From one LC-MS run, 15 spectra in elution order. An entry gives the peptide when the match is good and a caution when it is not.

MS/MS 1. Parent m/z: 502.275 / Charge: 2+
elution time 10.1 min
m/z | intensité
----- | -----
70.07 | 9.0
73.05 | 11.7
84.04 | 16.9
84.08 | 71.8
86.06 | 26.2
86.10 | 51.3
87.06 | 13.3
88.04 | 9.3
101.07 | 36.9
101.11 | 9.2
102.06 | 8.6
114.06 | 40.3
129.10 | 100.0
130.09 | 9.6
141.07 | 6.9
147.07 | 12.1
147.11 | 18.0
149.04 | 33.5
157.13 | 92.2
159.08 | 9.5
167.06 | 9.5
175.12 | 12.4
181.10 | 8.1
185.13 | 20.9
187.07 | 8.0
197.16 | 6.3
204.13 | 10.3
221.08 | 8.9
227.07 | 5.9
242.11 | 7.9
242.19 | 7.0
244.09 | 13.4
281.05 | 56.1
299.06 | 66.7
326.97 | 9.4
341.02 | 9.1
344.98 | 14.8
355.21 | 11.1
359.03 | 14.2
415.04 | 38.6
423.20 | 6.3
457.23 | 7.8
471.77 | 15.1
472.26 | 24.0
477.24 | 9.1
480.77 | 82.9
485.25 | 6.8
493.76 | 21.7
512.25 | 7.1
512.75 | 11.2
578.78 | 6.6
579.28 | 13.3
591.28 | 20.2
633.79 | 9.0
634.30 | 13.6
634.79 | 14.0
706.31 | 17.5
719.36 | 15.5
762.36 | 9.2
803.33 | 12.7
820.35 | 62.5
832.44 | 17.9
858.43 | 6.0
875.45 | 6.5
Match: KLEEEK[+43.0058]GK, 0.30 / K[+43.0058]LEEEKGK, 0.10
These differ only in where the modification sits.
Neutral mass: 1002.535 Da
Labelled peaks (best match):
84.04  immonium E-H2O
84.08  immonium K-NH3
86.10  immonium L/I
101.11  a1
102.06  immonium E
129.10  y1-H2O
130.09  y1-NH3
147.11  y1
204.13  y2
242.19  b2
493.76  precursor-NH3++
762.36  y6
858.43  y7-NH3
875.45  y7

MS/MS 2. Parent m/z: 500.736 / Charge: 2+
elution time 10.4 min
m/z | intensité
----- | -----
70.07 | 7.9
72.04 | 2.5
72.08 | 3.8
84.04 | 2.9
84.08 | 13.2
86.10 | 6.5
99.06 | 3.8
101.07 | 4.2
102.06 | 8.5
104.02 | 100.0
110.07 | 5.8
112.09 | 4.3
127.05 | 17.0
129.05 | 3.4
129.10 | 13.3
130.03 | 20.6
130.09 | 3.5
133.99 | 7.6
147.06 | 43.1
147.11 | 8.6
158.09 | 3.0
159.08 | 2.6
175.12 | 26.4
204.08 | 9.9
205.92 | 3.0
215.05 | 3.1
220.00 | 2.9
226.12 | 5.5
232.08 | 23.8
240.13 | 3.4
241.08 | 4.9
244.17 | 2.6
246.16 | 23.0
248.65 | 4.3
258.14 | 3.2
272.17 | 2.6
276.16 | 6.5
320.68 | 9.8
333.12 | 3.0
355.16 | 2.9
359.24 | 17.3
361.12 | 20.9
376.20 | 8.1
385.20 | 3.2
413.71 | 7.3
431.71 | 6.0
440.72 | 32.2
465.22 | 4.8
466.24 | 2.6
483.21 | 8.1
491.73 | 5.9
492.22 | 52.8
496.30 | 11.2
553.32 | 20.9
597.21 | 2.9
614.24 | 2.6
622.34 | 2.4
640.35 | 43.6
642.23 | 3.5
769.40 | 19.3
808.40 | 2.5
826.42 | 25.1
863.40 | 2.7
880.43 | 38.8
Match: C[+71.0371]GESGHLAR, 0.90
Modifications: propionamide on C1 | Explained intensity: 54% | Neutral mass: 999.457 Da
Labelled peaks:
84.04  immonium E-H2O
86.10  immonium L/I
102.06  immonium E
110.07  immonium H
112.09  immonium R-NH3
147.06  a1
158.09  y1-NH3
175.12  y1
204.08  a2
232.08  b2
246.16  y2
248.65  y4++
320.68  y6++
333.12  a3
359.24  y3
361.12  b3
376.20  y7-H2O++
385.20  y7++
413.71  y8++
491.73  precursor-H2O++
492.22  precursor-NH3++
496.30  y4
553.32  y5
614.24  a6
622.34  y6-H2O
640.35  y6
642.23  b6
769.40  y7
826.42  y8

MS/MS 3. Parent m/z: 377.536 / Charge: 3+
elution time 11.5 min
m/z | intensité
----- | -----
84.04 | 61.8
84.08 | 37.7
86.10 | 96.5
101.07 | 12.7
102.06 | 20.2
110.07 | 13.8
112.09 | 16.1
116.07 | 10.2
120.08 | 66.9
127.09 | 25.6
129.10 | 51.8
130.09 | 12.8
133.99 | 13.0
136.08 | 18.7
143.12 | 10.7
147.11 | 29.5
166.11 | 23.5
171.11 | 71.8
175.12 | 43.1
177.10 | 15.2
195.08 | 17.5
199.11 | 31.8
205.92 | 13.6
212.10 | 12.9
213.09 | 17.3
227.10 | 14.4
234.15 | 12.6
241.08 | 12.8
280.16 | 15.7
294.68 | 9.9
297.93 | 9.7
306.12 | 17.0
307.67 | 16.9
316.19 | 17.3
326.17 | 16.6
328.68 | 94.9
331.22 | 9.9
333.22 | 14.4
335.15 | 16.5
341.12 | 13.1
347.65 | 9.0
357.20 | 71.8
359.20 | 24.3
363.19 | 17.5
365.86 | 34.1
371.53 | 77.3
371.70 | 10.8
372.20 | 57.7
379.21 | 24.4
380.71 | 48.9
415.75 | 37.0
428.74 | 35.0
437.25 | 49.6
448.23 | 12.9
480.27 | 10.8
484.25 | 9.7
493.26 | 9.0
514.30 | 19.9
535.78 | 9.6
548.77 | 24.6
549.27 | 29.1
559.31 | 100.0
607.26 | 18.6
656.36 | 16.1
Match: QEIEK[+43.0058]ERR, 0.55 / [+43.0058]-QEIEKERR, 0.30
These differ only in where the modification sits.
Neutral mass: 1129.586 Da
Labelled peaks (best match):
84.04  immonium E-H2O
86.10  immonium L/I
101.07  a1
102.06  immonium E
112.09  immonium R-NH3
166.11  y2++
175.12  y1
241.08  b2-NH3
307.67  y4-NH3++
316.19  y4++
331.22  y2
371.53  precursor-H2O+++
371.70  y5-H2O++
372.20  y5-NH3++
380.71  y5++
428.74  y6-NH3++
437.25  y6++
493.26  y7-NH3++

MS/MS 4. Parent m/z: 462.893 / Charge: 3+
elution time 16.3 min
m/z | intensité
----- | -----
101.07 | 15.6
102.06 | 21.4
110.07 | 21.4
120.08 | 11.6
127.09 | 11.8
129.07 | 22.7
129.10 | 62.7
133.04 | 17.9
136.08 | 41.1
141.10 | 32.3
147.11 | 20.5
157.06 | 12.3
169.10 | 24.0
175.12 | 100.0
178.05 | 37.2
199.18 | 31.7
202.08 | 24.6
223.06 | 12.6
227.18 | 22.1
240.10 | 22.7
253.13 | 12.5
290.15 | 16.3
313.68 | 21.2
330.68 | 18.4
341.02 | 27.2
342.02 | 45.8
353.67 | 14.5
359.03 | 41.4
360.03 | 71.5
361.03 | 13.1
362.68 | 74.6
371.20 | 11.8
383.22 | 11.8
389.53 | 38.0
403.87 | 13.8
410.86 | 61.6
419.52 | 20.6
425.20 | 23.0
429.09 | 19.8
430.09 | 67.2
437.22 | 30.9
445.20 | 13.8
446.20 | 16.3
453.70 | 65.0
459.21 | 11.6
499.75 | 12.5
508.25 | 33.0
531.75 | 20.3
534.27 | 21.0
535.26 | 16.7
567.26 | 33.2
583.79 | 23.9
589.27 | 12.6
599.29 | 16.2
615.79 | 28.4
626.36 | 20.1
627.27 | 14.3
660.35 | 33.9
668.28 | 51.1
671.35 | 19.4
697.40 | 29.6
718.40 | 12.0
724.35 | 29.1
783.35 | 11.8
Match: not identified
Neutral mass: 1385.657 Da

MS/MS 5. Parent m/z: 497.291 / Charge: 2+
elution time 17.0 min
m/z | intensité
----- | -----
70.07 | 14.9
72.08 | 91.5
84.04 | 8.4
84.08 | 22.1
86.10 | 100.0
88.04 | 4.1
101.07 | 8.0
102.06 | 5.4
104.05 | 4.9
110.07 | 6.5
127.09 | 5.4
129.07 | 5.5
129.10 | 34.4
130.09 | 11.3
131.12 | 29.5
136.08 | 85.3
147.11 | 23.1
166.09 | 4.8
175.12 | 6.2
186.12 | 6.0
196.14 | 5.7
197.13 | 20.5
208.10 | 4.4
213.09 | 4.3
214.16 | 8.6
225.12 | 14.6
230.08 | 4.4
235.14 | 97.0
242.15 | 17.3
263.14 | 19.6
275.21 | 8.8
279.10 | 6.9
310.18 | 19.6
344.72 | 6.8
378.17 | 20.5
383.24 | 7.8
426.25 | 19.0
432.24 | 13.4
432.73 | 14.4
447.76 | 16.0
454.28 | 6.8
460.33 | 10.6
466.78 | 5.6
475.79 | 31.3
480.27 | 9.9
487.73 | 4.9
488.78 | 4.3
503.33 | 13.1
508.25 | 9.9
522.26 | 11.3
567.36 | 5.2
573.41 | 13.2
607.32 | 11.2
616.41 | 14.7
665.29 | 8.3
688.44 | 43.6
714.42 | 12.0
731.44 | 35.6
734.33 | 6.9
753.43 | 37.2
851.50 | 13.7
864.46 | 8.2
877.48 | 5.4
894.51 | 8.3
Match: VYDLGK[+43.0058]KK, 0.85
Modifications: carbamylation on K6 | Explained intensity: 56% | Neutral mass: 992.567 Da
Labelled peaks:
72.08  immonium V
84.08  immonium K-NH3
86.10  immonium L/I
88.04  immonium D
129.10  y1-H2O
130.09  y1-NH3
136.08  immonium Y
147.11  y1
235.14  a2
263.14  b2
275.21  y2
279.10  int(YD)
378.17  b3
447.76  y7++
488.78  precursor-NH3++
503.33  y4
616.41  y5
714.42  y6-NH3
731.44  y6
877.48  y7-NH3
894.51  y7

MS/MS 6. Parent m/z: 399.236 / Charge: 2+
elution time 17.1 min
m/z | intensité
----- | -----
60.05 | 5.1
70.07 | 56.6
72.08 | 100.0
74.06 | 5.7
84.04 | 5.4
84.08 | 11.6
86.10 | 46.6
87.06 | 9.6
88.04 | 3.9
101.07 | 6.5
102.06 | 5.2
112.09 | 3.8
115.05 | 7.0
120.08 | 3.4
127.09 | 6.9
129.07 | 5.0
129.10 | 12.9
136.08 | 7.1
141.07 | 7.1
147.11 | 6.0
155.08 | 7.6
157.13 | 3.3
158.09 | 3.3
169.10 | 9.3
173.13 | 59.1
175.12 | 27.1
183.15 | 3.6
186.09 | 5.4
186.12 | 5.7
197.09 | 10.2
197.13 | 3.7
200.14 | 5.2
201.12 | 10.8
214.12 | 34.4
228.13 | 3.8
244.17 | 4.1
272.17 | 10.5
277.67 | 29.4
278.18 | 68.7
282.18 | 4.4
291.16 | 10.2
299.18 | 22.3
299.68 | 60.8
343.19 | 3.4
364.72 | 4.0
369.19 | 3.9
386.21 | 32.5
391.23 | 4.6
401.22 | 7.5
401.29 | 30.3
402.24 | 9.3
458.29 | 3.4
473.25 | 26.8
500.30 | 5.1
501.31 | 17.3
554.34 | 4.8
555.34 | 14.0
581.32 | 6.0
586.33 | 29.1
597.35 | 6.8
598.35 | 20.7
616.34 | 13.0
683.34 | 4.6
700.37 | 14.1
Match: not identified
Neutral mass: 796.457 Da

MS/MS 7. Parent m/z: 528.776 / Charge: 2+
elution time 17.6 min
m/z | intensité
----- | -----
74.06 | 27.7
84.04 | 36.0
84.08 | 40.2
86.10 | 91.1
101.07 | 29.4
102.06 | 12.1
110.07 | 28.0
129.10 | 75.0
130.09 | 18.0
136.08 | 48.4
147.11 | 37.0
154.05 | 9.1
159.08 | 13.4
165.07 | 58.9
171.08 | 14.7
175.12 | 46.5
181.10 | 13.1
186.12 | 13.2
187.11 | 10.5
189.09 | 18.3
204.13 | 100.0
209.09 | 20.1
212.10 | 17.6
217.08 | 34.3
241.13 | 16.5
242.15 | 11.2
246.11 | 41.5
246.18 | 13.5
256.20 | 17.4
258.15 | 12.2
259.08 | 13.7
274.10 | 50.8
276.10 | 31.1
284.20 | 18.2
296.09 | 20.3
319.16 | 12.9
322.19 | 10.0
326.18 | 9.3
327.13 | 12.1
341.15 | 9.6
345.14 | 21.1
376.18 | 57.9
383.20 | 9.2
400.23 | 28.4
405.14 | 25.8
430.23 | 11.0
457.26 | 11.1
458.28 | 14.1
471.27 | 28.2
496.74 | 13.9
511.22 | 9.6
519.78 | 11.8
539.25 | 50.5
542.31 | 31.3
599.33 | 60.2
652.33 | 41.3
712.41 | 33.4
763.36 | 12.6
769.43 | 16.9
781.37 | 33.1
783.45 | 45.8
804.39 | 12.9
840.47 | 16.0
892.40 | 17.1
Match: unassigned
Neutral mass: 1055.537 Da

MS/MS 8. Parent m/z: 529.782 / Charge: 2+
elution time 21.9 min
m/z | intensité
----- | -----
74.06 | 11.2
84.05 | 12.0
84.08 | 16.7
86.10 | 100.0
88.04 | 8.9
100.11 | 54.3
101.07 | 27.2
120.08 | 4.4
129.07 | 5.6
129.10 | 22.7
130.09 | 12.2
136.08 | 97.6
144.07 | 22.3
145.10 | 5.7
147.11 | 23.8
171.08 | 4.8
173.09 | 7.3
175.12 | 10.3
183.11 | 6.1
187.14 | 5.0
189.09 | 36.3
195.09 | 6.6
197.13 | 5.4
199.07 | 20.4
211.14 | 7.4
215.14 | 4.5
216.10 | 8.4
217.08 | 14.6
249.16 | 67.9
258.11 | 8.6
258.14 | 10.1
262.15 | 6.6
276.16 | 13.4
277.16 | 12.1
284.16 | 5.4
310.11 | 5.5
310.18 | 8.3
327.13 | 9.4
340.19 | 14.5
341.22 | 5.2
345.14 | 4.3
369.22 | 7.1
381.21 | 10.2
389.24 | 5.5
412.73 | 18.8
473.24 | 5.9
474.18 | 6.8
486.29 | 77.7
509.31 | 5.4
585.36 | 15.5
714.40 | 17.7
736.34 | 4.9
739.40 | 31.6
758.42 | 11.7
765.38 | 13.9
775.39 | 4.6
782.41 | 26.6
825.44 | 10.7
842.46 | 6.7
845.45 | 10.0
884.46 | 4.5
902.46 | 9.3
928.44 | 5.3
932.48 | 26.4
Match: LYTEK[+43.0058]AYK, 0.45 / [+43.0058]-LYTEKAYK, 0.05
These differ only in where the modification sits.
Neutral mass: 1057.549 Da
Labelled peaks (best match):
74.06  immonium T
84.05  immonium E-H2O
84.08  immonium K-NH3
86.10  immonium L/I
129.10  y1-H2O
130.09  y1-NH3
136.08  immonium Y
147.11  y1
249.16  a2
277.16  b2
310.18  y2
381.21  y3
473.24  y7++
765.38  y6-NH3
782.41  y6
928.44  y7-NH3

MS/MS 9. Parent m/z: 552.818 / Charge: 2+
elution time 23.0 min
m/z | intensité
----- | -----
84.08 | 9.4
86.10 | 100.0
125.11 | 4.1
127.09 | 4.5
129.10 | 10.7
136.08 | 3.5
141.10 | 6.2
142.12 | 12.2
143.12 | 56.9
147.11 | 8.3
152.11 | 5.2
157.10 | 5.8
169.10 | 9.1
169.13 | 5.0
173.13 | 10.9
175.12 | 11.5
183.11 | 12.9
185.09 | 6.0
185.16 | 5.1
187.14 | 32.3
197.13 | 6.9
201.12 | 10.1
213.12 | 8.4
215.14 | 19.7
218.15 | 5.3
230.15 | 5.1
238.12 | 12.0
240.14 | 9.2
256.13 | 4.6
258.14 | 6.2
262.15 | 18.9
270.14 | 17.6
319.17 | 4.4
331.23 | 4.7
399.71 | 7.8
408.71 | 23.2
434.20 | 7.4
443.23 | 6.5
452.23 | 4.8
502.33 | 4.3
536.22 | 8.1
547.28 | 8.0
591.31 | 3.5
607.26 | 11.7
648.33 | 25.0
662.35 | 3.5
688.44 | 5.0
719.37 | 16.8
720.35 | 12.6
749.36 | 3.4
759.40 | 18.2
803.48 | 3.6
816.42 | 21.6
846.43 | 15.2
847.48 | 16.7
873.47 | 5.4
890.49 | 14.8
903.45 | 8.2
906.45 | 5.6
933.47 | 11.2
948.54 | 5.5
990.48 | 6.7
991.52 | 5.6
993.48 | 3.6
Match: LTSDSVK[+43.0058]LAK, 0.75
Neutral mass: 1103.621 Da
Labelled peaks:
84.08  immonium K-NH3
86.10  immonium L/I
129.10  y1-H2O
147.11  y1
187.14  a2
197.13  b2-H2O
201.12  y2-NH3
215.14  b2
218.15  y2
331.23  y3
502.33  y4
688.44  y6
873.47  y8-NH3
890.49  y8

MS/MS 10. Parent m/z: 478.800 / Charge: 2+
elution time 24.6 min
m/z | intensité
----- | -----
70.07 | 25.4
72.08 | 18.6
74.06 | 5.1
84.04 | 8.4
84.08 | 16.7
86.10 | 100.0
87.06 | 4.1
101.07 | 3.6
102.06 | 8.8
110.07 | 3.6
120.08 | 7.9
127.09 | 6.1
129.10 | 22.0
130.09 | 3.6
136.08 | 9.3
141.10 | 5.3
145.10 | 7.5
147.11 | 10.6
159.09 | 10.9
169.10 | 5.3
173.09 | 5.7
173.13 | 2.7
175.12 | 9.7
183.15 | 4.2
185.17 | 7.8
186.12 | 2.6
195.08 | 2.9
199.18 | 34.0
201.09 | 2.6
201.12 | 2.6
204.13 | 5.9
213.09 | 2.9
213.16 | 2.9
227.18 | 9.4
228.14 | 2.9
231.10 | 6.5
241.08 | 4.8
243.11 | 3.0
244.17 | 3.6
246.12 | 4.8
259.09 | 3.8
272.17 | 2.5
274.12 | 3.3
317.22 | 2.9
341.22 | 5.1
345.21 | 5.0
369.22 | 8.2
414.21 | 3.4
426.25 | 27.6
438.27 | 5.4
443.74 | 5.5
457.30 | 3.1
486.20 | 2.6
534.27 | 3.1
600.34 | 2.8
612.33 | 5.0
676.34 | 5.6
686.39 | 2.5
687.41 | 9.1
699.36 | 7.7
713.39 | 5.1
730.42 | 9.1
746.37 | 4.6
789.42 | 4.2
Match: LLNQK[+43.0058]LGK, 0.70
Neutral mass: 955.585 Da
Labelled peaks:
84.04  immonium Q-NH3
84.08  immonium K-NH3
86.10  immonium L/I
87.06  immonium N
101.07  immonium Q
129.10  y1-H2O
130.09  y1-NH3
147.11  y1
186.12  y2-H2O
199.18  a2
204.13  y2
227.18  b2
317.22  y3
341.22  b3
414.21  int(NQK[+43.0058])
713.39  y6-NH3
730.42  y6

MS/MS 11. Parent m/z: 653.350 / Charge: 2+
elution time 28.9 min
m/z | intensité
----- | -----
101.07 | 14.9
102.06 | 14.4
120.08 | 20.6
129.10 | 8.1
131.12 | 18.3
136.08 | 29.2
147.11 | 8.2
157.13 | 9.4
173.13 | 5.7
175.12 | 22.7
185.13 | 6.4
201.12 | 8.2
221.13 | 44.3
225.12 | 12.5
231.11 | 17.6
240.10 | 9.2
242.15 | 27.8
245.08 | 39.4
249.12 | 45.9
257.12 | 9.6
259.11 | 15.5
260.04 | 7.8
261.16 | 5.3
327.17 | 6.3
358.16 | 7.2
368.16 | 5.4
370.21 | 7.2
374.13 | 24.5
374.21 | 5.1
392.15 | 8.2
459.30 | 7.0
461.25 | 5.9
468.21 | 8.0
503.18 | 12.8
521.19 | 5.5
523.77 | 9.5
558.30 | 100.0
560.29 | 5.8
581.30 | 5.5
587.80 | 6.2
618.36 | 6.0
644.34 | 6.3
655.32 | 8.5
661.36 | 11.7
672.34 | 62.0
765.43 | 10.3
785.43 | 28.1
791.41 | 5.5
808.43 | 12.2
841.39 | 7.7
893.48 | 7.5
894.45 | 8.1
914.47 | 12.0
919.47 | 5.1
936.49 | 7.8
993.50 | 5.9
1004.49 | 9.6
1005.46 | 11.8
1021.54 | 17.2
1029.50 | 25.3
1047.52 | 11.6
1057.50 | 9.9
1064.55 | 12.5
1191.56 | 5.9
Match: IQQQFSDLK[+43.0058]R, 0.85
Modifications: carbamylation on K9 | Explained intensity: 21% | Neutral mass: 1304.685 Da
Labelled peaks:
101.07  immonium Q
120.08  immonium F
175.12  y1
225.12  b2-NH3
242.15  b2
370.21  b3
459.30  y3
523.77  y8-H2O++
587.80  y9-H2O++
644.34  precursor-H2O++
661.36  y5
791.41  y6-NH3
808.43  y6
919.47  y7-NH3
936.49  y7
1047.52  y8-NH3
1064.55  y8

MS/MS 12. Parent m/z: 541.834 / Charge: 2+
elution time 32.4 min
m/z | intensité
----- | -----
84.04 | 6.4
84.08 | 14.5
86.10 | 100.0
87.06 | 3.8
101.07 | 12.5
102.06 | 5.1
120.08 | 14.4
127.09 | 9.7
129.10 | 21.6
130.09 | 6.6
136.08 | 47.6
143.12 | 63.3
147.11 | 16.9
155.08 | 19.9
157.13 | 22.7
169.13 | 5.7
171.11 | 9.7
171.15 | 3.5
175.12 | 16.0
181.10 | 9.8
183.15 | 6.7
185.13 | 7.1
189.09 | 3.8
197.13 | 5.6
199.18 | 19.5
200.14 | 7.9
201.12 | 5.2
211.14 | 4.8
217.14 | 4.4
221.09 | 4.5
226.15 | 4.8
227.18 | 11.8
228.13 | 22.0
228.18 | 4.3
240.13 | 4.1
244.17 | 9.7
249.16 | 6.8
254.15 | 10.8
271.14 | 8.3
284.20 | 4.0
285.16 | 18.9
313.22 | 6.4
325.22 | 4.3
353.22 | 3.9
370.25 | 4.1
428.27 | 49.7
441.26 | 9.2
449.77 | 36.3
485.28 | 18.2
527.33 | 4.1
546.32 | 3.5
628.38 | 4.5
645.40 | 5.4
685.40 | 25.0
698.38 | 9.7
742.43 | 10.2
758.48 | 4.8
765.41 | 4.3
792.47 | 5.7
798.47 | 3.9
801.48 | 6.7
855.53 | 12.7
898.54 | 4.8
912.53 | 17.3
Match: AIPGVVEK[+43.0058]VK, 0.65
Neutral mass: 1081.653 Da
Labelled peaks:
84.04  immonium E-H2O
84.08  immonium K-NH3
86.10  immonium L/I
102.06  immonium E
129.10  y1-H2O
130.09  y1-NH3
147.11  y1
157.13  a2
185.13  b2
254.15  int(PGV)
353.22  int(PGVV)
441.26  y8-NH3++
449.77  y8++
546.32  y4
645.40  y5
801.48  y7
898.54  y8

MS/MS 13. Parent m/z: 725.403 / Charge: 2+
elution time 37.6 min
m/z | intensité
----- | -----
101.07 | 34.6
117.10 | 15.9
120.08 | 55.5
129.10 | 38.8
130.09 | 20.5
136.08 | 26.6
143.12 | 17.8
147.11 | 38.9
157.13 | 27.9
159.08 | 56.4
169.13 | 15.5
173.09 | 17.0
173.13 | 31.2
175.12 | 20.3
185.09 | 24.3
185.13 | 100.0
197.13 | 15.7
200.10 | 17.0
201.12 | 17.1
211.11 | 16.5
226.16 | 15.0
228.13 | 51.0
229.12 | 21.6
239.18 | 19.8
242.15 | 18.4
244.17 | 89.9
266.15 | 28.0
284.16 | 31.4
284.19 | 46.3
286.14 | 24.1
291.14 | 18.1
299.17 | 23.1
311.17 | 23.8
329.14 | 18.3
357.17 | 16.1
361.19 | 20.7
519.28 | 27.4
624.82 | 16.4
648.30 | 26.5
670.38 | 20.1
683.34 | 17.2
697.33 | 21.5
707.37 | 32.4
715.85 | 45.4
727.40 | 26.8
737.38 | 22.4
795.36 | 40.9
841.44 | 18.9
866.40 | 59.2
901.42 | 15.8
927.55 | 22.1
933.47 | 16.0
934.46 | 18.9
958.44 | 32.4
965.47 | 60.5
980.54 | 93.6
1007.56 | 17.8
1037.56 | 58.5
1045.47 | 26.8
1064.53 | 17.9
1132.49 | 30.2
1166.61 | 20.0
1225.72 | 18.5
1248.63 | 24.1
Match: unassigned
Neutral mass: 1448.791 Da

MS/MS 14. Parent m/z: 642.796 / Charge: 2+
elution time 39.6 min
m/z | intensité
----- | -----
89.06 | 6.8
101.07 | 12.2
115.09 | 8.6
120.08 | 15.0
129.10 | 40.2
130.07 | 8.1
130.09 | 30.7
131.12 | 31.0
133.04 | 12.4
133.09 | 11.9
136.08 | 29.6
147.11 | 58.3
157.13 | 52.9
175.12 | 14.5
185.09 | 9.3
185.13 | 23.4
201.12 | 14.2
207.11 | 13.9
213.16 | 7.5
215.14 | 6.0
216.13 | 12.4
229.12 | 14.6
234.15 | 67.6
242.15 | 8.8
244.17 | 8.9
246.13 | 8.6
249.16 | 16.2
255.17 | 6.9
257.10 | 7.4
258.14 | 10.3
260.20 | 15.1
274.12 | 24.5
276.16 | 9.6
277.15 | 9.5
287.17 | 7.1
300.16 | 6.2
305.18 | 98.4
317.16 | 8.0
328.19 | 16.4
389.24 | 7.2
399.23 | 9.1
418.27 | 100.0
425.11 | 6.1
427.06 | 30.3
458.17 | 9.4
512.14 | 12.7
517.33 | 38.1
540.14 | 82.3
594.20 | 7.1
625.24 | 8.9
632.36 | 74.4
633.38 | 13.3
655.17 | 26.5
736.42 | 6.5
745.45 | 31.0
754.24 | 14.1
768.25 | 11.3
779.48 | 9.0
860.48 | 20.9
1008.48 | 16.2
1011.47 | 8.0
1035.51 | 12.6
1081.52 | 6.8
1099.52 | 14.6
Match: IC[+57.0215]C[+47.9847]DLDVLASK, 0.90
Modifications: carbamidomethylation on C2 and trioxidation on C3 | Explained intensity: 67% | Neutral mass: 1283.577 Da
Labelled peaks:
129.10  y1-H2O
130.09  y1-NH3
133.04  immonium C(cam)
147.11  y1
157.13  int(LA-CO)
185.13  int(LA)
201.12  int(DL-CO)
213.16  int(VL)
216.13  y2-H2O
229.12  int(DL)
234.15  y2
246.13  a2
274.12  b2
287.17  y3-H2O
305.18  y3
328.19  int(LDV)
399.23  int(DVLA)
418.27  y4
425.11  b3
427.06  int(C[+57.0215]C[+47.9847]D)
517.33  y5
540.14  b4
632.36  y6
745.45  y7
768.25  b6
860.48  y8
1011.47  y9

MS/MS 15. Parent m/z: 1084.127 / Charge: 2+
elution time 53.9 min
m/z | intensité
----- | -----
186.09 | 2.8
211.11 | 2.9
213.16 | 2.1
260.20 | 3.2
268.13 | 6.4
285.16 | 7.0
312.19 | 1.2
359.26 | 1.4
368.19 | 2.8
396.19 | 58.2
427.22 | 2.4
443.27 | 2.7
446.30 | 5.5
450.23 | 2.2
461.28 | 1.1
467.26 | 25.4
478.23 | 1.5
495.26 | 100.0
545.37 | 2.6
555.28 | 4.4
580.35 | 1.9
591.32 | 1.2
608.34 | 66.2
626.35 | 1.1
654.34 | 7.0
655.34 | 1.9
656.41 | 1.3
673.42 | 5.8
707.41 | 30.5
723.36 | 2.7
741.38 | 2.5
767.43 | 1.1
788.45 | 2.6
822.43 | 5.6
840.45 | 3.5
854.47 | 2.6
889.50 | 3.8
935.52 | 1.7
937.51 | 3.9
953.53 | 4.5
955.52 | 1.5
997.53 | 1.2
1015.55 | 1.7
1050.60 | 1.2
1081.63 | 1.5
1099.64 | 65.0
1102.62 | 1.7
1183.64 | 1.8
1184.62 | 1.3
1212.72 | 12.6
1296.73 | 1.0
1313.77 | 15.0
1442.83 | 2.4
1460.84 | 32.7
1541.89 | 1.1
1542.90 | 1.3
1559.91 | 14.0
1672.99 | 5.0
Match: LN[-17.0265]GQVLVFTLPLTDQVSVIK, 0.50 / LNGQ[-17.0265]VLVFTLPLTDQVSVIK, 0.20
These differ only in where the modification sits.
Neutral mass: 2166.239 Da
Labelled peaks (best match):
186.09  int(GQ)
211.11  b2
213.16  int(VL)
260.20  y2
268.13  b3
285.16  int(GQV)
312.19  int(TLP)
359.26  y3
368.19  a4
396.19  b4
427.22  int(PLTD)
446.30  y4
461.28  int(LVFT)
467.26  a5
478.23  b5-NH3
495.26  b5
545.37  y5
555.28  int(PLTDQ)
580.35  a6
608.34  b6
654.34  int(PLTDQV)
673.42  y6
707.41  b7
788.45  y7
854.47  b8
889.50  y8
937.51  b9-H2O
955.52  b9
1050.60  b10-H2O
1081.63  y10-H2O
1099.64  y10
1212.72  y11
1313.77  y12
1442.83  y13-H2O
1460.84  y13
1541.89  y14-H2O
1542.90  y14-H2O iso1
1559.91  y14
1672.99  y15

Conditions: The sample analysed here came from Homo sapiens. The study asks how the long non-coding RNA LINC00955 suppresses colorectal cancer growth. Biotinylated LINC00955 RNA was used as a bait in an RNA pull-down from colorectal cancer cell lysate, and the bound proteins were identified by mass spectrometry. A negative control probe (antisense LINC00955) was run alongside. Sample conditions: treatment: bait: biotinylated LINC00955 RNA probe. The sample was digested using trypsin. The peptide ions were fragmented by HCD; the mass spectrometer was Q Exactive HF.